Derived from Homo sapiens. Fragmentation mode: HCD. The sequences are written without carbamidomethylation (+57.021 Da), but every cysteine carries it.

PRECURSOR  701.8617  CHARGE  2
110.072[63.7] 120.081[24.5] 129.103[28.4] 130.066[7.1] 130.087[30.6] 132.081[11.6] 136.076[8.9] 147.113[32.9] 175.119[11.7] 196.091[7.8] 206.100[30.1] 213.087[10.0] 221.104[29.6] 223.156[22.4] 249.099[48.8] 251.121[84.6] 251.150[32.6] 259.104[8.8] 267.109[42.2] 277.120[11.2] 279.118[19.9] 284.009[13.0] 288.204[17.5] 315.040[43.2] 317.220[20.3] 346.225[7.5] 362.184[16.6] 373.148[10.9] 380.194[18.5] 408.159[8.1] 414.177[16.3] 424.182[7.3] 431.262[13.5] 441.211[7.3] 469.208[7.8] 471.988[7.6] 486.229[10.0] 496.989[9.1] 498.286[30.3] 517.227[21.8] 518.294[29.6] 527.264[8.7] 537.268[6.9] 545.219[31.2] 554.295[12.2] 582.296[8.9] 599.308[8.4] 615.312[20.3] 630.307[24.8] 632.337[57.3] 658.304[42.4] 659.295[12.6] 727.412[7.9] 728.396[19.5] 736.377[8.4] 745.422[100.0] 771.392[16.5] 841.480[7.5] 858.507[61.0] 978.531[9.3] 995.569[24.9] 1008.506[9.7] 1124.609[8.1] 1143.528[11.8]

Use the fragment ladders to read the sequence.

Neutral mass 1401.709 Da (precursor m/z 701.8617, 2+).

Starting from water plus a proton (19.018), the y series reads from the C-terminus:
y1 147.113: +128.095 = K
y3 317.220: +170.107 = a gap, perhaps A + V, or G + L/I
y4 431.262: +114.042 = N
y5 518.294: +87.032 = S
y6 632.337: +114.043 = N
y7 745.422: +113.085 = L/I
y8 858.507: +113.085 = L/I
y9 995.569: +137.062 = H
y10 1124.609: +129.040 = E
Whole peptide (MH+) minus the last y ion: 278.11 = a gap, perhaps D + Y, or F + M

b ions in order from the N-terminus, measured from a proton (1.007):
b2 279.118: +278.111 = a gap, perhaps F + M
b3 408.159: +129.041 = E
b4 545.219: +137.060 = H
b5 658.304: +113.085 = L/I
b6 771.392: +113.088 = L/I
b? 1143.528: +372.136 = unidentified residues
Subtract the last b ion from the whole peptide (MH+, less water): 241.18 = a gap, perhaps K + L/I

b 1143.528 plus y 317.220 differs from the neutral mass plus two protons by 57.02 = G
b 1143.528 plus y 147.113 differs from the neutral mass plus two protons by 113.08 = L/I

These singly charged ions give only part of the sequence: <gap 278.111>EHLLNSNGLK. I and L are not distinguished.

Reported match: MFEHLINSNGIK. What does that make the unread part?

278.111 = MF (calculated 278.109)
The peptide's calculated mass is 1401.707 Da.

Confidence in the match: very high
Fragment matches:
mz,ion
147.113,y(1)
317.220,y(3)
431.262,y(4)
518.294,y(5)
632.337,y(6)
745.422,y(7)
858.507,y(8)
995.569,y(9)
498.286,y(9)++
1124.609,y(10)
279.118,b(2)
408.159,b(3)
545.219,b(4)
658.304,b(5)
771.392,b(6)
1143.528,b(10)
129.103,y(1)-H2O
130.087,y(1)-NH3
615.312,y(6)-NH3
727.412,y(7)-H2O
728.396,y(7)-NH3
841.480,y(8)-NH3
978.531,y(9)-NH3
554.295,y(10)-NH3++
251.121,a(2)
517.227,a(4)
630.307,a(5)
223.156,internal HL-CO
249.099,internal EH-H2O
251.150,internal HL
259.104,internal SNG
267.109,internal EH
277.120,internal FE
362.184,internal EHL-H2O
373.148,internal NSNG
380.194,internal EHL
414.177,internal FEH
527.264,internal FEHL
110.072,H immonium
120.081,F immonium